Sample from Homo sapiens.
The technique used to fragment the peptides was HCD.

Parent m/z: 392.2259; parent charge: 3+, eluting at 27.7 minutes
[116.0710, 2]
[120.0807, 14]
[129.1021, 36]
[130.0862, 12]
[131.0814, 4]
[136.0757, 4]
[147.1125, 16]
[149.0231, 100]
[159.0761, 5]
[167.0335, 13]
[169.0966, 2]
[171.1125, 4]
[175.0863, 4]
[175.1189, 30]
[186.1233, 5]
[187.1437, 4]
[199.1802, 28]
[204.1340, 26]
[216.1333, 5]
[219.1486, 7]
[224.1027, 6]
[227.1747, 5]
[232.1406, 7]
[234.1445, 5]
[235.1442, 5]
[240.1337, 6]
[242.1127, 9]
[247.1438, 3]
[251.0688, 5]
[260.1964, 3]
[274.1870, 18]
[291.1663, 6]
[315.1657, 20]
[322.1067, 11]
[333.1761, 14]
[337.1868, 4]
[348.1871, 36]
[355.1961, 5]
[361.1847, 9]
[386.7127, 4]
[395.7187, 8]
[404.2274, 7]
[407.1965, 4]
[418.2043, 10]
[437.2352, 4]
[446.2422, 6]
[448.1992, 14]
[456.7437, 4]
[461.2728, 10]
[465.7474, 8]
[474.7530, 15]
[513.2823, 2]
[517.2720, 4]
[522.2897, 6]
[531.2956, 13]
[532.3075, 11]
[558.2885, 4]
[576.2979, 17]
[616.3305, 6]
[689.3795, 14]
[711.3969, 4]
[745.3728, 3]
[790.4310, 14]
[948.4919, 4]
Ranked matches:
1) ILGTTLKDEGK 99%
Modifications: none | Elemental formula: C51H91N13O18 | Calculated mass: 1173.6605 Da | Error: -3.9 ppm | Matched intensity: 42% | Bond coverage: 10 of 10 | Source protein: WD repeat-containing protein 1 (WDR1, O75083) | Residues: 474-484 | Neutral mass: 1173.656 Da
Fragment ions:
mz,ion
147.1125,y1
204.1340,y2
333.1761,y3
448.1992,y4
576.2979,y5
689.3795,y6
790.4310,y7
395.7187,y7 2+
446.2422,y8 2+
948.4919,y9
474.7530,y9 2+
531.2956,y10 2+
227.1747,b2
129.1021,y1-H2O
130.0862,y1-NH3
186.1233,y2-H2O
315.1657,y3-H2O
558.2885,y5-H2O
386.7127,y7-H2O 2+
437.2352,y8-H2O 2+
465.7474,y9-H2O 2+
522.2897,y10-H2O 2+
199.1802,a2